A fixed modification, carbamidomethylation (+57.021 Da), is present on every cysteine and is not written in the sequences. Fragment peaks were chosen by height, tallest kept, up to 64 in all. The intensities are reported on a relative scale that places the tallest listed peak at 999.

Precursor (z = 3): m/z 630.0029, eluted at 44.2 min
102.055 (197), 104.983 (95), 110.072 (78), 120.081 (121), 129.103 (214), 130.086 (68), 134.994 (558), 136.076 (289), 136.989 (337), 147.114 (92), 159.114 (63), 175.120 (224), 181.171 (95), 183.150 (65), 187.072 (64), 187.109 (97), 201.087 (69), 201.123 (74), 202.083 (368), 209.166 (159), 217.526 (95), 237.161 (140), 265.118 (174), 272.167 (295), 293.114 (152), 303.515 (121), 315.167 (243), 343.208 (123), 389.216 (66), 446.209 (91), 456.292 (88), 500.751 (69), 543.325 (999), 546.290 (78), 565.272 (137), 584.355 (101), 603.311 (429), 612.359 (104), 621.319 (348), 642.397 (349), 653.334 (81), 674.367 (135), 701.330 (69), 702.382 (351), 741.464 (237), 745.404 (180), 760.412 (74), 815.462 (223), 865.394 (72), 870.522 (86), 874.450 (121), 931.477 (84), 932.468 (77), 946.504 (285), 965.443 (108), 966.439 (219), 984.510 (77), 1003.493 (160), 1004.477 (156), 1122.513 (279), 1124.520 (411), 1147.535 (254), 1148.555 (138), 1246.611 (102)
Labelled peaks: y1 = 175.12 | y5 = 543.33 | y5^2+ = 272.17 | y6 = 642.40 | y7 = 741.46 | b6 = 674.37 | b7 = 745.40 | b8 = 874.45 | b9 = 931.48 | b11 = 1147.54 | b12 = 1246.61 | b10-18^2+ = 500.75 | b11-18^2+ = 565.27 | imm. E = 102.06 | imm. F = 120.08
Assignment: VREFAAAEGSEVVPISAR
Estimated confidence: 90%
PTMs: none
Backbone bonds with an ion: 8 of 17
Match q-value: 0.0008
Stretches of unproven order: V1-A6, S10-E11, P14-A17

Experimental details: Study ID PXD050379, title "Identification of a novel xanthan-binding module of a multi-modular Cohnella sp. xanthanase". Source organism: Cohnella sp. The sample: strain: 56 VKM B-36720; genome: JAZDQE000000000; material: culture supernatant (secretome); extract: in-gel tryptic digest. Protease: trypsin. Spectra were acquired by HCD fragmentation; the instrument was Q Exactive HF.